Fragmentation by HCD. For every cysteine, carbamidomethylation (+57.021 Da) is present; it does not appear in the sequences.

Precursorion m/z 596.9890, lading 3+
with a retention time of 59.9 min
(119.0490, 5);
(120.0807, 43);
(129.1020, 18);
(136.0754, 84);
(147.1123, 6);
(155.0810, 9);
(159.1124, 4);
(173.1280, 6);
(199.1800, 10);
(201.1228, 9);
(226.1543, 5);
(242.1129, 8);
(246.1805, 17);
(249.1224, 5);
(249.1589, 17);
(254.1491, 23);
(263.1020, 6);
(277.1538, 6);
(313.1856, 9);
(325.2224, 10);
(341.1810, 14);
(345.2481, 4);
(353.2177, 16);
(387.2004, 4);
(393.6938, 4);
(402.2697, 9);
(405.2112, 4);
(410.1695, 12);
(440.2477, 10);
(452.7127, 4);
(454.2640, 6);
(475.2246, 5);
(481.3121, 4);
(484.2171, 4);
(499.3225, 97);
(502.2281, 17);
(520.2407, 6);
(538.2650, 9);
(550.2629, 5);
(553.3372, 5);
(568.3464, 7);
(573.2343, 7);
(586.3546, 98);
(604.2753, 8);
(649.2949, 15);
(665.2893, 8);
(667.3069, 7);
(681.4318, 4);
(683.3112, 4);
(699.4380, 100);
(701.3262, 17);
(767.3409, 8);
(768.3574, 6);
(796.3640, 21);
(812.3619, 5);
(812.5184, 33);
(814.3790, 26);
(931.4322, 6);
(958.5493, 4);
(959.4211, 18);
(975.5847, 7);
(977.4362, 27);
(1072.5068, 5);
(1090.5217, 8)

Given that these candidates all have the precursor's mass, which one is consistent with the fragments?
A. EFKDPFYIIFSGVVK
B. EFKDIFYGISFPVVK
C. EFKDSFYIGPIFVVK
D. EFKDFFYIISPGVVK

Choice D, EFKDFFYIISPGVVK.

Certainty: secure
Peak assignments: 699.44 [y7]; 586.35 [y6]; 499.32 [y5]; 136.08 [imm Y]; 120.08 [imm F]; 812.52 [y8]; 977.44 [b7]; 814.38 [b6]; 254.15 [internal PGV]; 796.36 [b6-18]; 959.42 [b7-18]; 129.10 [y1-18]; 246.18 [y2]; 502.23 [b4-18]; 249.16 [internal YI-28]; 353.22 [internal PGVV]; 649.29 [b5-18]; 341.18 [internal SPGV]; 410.17 [internal DFF]; 402.27 [y4]; 538.27 [internal FKDF]; 201.12 [internal IS]; 155.08 [internal PG]; 242.11 [internal SPG]; 1090.52 [b8]; 975.58 [y9]; 568.35 [y6-18]; 573.23 [internal DFFY]; 667.31 [b5]; 263.10 [internal DF]; 277.15 [internal YI]; 147.11 [y1]; 173.13 [y3^2]; 520.24 [b4]; 1072.51 [b8-18]; 249.12 [a2]; 958.55 [y9-17]; 387.20 [b3-18]; 345.25 [y3]; 681.43 [y7-18]; 405.21 [b3]